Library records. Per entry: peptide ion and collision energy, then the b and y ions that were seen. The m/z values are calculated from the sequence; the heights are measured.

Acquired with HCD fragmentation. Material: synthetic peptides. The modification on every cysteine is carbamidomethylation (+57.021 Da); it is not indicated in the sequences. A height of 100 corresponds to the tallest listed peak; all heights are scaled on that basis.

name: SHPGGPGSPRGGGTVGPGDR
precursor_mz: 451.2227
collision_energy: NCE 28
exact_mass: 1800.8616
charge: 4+
ProductMz	int	Annotation
175.119	19	y1
222.614	70	y4^2+
225.098	95	b2
251.124	35	y5^2+
290.146	2	y2
295.638	1	b7^2+
300.659	2	y6^2+
322.151	2	b3
339.154	2	b8^2+
347.167	54	y3
379.172	2	b4
401.527	2	b14^3+
436.194	7	b5
444.220	74	y4
501.242	95	y5
526.597	4	y18^3+
551.263	9	b13^2+
563.292	7	y12^2+
590.268	3	b7
600.310	5	y6
601.787	100	b14^2+
606.808	1	y13^2+
635.318	5	y14^2+
651.321	10	b15^2+
677.300	1	b8
679.832	8	b16^2+
683.845	1	y15^2+
712.355	3	y16^2+
740.866	6	y17^2+
//

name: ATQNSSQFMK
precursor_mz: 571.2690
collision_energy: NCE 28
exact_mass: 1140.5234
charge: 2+
ProductMz	int	Annotation
147.113	100	y1
173.092	26	b2
278.153	17	y2
425.222	18	y3
485.227	23	y8^2+
640.312	28	y5
727.344	31	y6
841.387	100	y7
969.446	54	y8
//

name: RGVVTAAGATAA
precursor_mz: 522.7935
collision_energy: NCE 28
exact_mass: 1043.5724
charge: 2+
ProductMz	int	Annotation
161.092	69	y2
262.140	28	y3
292.679	3	b6^2+
313.198	2	b3
328.198	19	b7^2+
333.177	2	y4
356.709	57	b8^2+
390.198	4	y5
392.227	63	b9^2+
412.267	13	b4
442.751	86	b10^2+
461.235	3	y6
478.270	10	b11^2+
513.314	9	b5
532.273	1	y7
584.352	28	b6
633.320	1	y8
655.389	60	b7
712.410	57	b8
783.447	100	b9
884.495	69	b10
955.532	4	b11
//

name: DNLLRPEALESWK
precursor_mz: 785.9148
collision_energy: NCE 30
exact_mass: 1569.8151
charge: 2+
ProductMz	int	Annotation
147.113	92	y1
230.077	27	b2
333.192	67	y2
343.161	27	b3
420.224	74	y3
455.243	6	b8^2+
456.245	3	b4
511.785	8	b9^2+
549.267	18	y4
576.306	16	b10^2+
612.346	32	b5
614.838	4	y10^2+
619.822	9	b11^2+
662.351	8	y5
671.380	9	y11^2+
728.401	100	y12^2+
733.388	14	y6
838.442	20	b7
909.479	21	b8
959.483	33	y8
1022.563	34	b9
1115.584	5	y9
1151.605	81	b10
1228.668	6	y10
1238.638	69	b11
1424.717	20	b12
//